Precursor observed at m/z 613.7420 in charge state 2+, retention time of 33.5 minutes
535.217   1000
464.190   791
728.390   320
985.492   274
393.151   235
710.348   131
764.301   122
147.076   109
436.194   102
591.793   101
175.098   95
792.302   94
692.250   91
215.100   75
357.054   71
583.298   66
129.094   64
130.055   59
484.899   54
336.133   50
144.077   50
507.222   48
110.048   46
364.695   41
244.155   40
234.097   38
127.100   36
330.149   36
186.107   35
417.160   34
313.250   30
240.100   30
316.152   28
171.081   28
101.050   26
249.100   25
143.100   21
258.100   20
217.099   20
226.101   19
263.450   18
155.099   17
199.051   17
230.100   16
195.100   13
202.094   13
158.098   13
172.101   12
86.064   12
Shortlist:
1. (-17.03)-QSHGAAPC(+57.02)SGGSQ (high)
PTMs: cyclisation to pyroglutamate on the N-terminus and carbamidomethylation on C8; Chemical formula: C47H71N17O20S; Theoretical neutral mass: 1225.4782 Da; Error: -7.1 ppm; Explained intensity: 51%; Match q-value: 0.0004; Residues the ladder does not order: Q1-H3, P7-C8, S9-S12
Peak annotations: 535.22 (b6), 464.19 (b5), 393.15 (b4), 147.08 (y1), 436.19 (a5), 792.30 (b8), 336.13 (b3)

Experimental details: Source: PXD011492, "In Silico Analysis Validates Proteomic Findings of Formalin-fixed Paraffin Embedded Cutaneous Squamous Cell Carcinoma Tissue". The sample comes from Homo sapiens. Sample conditions: material: skin tissue, formalin-fixed paraffin-embedded, laser-capture microdissected; clinical group: normal skin. Peptides were generated by digestion with trypsin. Which instrument? LTQ Orbitrap.